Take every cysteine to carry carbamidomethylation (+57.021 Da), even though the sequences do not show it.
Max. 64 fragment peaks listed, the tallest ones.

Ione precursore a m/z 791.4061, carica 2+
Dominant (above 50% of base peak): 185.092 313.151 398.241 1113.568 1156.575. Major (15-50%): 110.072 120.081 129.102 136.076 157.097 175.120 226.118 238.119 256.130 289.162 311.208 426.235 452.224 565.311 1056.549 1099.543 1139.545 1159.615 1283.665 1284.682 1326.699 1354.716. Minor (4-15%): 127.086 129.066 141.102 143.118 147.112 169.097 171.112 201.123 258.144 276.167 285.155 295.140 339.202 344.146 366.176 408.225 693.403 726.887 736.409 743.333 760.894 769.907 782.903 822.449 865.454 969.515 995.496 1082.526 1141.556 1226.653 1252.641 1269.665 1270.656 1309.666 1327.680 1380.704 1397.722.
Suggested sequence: SPAGIGSFEK[Carbamyl]IYGGR
Certainty: moderate
Fragment annotation:
- 175.120: y1
- 289.162: y3
- 452.224: y4
- 565.311: y5
- 736.409: y6
- 865.454: y7
- 1099.543: y9
- 1156.575: y10
- 1269.665: y11
- 1326.699: y12
- 1397.722: y13
- 185.092: b2
- 256.130: b3
- 313.151: b4
- 426.235: b5
- 995.496: y8-NH3
- 1082.526: y9-NH3
- 1139.545: y10-NH3
- 1252.641: y11-NH3
- 1309.666: y12-NH3
- 1380.704: y13-NH3
- 238.119: b3-H2O
- 295.140: b4-H2O
- 408.225: b5-H2O
- 1113.568: b11-NH3
- 157.097: a2
- 285.155: a4
- 398.241: a5
- 782.903: parent-NH3^2
- 129.066: int AG
- 141.102: int PA-CO
- 143.118: int GI-CO
- 169.097: int PA
- 171.112: int GI
- 226.118: int PAG
- 258.144: int IGS
- 339.202: int PAGI
- 120.081: Imm-F
- 136.076: Imm-Y

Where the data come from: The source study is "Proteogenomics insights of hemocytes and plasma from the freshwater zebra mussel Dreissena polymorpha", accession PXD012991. This one is from Dreissena polymorpha. enzyme=trypsin. The data come from Q Exactive.